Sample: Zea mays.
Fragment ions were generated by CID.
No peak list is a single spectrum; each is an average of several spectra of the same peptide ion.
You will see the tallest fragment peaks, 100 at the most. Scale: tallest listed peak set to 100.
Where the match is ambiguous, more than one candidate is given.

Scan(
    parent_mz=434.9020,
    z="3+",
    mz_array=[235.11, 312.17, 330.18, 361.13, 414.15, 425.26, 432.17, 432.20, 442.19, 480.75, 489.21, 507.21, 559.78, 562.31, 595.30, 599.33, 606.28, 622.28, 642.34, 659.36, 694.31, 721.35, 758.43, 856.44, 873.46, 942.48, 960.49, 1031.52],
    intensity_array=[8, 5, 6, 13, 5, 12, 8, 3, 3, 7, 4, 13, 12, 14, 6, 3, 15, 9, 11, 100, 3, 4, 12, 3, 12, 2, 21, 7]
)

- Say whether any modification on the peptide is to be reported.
  Modifications to report: none.

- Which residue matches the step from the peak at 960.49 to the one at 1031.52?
  The residue mass of alanine (A) is 71.04, which matches the gap of 71.03.

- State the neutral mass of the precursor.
  The m/z less the proton mass (1.00728), all multiplied by 3, is 1301.684 Da.

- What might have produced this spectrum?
  LASASDVPHIHR
Estimated confidence: secure

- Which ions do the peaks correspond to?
  y2 = 312.17, y5^2 = 330.18, int. SASD = 361.13, y3 = 425.26, y8^2 = 480.75, y10^2 = 559.78, y4 = 562.31, y11^2 = 595.30, y5-NH3 = 642.34, y5 = 659.36, y6 = 758.43, y7-NH3 = 856.44, y7 = 873.46, y8-H2O = 942.48, y8 = 960.49, y9 = 1031.52

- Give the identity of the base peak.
  The identity of the m/z 659.36 peak is y5: the last 5 residues (PHIHR), charge 1+.

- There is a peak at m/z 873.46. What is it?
  The signal at m/z 873.46 corresponds to y7, namely the last 7 residues (DVPHIHR), charge 1+.

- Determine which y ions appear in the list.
  y2, y3, y4, y5, y6, y7, y8, y9, y10 and y11.